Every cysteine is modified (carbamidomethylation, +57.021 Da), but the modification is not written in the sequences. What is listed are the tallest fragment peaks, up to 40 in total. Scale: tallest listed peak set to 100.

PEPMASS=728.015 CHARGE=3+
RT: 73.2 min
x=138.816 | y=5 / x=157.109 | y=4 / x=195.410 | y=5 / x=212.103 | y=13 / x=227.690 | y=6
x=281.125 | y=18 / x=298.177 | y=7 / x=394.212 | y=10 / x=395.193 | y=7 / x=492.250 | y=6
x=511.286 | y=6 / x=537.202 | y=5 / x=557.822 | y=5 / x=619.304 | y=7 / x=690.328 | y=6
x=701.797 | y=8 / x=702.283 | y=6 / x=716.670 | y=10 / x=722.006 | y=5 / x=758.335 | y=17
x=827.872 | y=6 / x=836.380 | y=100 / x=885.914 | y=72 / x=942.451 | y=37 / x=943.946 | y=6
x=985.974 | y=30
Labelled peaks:
836.380: y15++
885.914: y16++
942.451: y17++
985.974: y18++
281.125: b3-H2O
758.335: y13++
212.103: b2
394.212: b4-H2O
701.797: y12++
395.193: b4-NH3
298.177: int(PSI)
827.872: y15-NH3++
511.286: b5
722.006: precursor-H2O+++
157.109: y1-H2O
Top candidate: NPSIVGVLCTDSQGLNLGCR with a sodium ion in place of a proton (+21.982 Da); the site is not settled [40%]
Observed mass: 2181.023 Da

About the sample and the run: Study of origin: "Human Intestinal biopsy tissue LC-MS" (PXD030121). The sample was sourced from Homo sapiens. The sample: material: colon biopsy tissue; clinical group: severe ulcerative colitis; treatment: none (no infliximab history). Protein digestion was performed with trypsin. Spectra were recorded on Orbitrap Exploris 480 using HCD fragmentation.